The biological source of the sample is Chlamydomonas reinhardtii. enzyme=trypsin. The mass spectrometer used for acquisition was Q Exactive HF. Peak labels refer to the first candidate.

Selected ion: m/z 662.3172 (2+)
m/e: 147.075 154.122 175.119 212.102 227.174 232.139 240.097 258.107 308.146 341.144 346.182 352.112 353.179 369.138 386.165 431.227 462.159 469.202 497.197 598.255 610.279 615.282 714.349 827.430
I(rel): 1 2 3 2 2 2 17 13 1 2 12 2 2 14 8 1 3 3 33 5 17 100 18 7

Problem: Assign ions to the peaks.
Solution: y6 = 615.28, b4 = 497.20, y7 = 714.35, b2 = 240.10, b5 = 610.28, b3 = 369.14, int(QE) = 258.11, y3 = 346.18, int(QEQ) = 386.17, y8 = 827.43, y6-NH3 = 598.26, y1 = 175.12, a4 = 469.20, b3-NH3 = 352.11, a2 = 212.10, a3 = 341.14, y2 = 232.14, y6++ = 308.15

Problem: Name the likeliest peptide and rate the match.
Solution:
  (pyro)-QQEQLVPGDNGR - 0.99

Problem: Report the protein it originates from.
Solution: NADH:ubiquinone reductase (non-electrogenic) (CHLRE_05g232200v5, A0A2K3DS00), residues 131 to 142.

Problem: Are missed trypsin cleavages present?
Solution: No.

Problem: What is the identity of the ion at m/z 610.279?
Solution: It is b5 at m/z 610.279: the first 5 residues (QQEQL), charge 1+.